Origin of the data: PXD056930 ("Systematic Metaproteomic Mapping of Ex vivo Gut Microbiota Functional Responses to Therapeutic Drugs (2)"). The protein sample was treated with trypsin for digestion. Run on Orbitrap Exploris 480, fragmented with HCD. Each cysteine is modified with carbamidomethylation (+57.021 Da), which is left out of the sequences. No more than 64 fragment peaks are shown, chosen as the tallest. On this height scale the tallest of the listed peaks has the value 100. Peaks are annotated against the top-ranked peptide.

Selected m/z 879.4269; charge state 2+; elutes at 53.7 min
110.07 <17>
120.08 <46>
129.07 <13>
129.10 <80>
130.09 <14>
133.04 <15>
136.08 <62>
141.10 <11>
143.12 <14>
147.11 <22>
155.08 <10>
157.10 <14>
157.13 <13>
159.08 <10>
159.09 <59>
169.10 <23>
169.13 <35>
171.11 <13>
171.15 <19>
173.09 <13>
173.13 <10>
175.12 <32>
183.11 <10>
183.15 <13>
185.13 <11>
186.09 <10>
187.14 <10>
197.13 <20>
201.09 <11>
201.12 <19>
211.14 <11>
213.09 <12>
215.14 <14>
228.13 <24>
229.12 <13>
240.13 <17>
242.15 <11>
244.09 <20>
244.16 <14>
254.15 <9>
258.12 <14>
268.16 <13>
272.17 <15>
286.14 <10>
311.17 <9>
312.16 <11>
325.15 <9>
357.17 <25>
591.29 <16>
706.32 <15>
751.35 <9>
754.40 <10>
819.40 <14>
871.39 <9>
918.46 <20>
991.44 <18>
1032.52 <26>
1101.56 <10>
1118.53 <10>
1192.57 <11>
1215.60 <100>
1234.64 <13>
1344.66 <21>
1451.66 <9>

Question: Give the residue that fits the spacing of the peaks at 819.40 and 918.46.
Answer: Measured gap 99.06 versus residue mass 99.07: a match to valine (V).

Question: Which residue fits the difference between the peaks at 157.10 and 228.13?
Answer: Here the gap is 71.03, a match for alanine (A) with its residue mass of 71.04.

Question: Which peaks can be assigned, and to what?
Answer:
mz,ion
129.10,a2
157.10,b2
159.09,imm. W
175.12,y1
228.13,b3
591.29,y5
706.32,y6
819.40,y7
918.46,y8
1118.53,y10
1215.60,y11
1344.66,y12

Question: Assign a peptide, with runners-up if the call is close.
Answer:
1. GVAWEPAEVLDVMGER 0.99

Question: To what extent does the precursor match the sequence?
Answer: Referenced to the computed m/z of 879.4300, the error is -3.5 ppm.

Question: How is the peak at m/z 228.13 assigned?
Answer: The ion b3 gives the peak at m/z 228.13; it corresponds to the first 3 residues (GVA), charge 1+.

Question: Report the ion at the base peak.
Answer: At m/z 1215.60: y11, corresponding to the last 11 residues (PAEVLDVMGER), charge 1+.

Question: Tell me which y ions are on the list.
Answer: y1, y5, y6, y7, y8, y10, y11 and y12.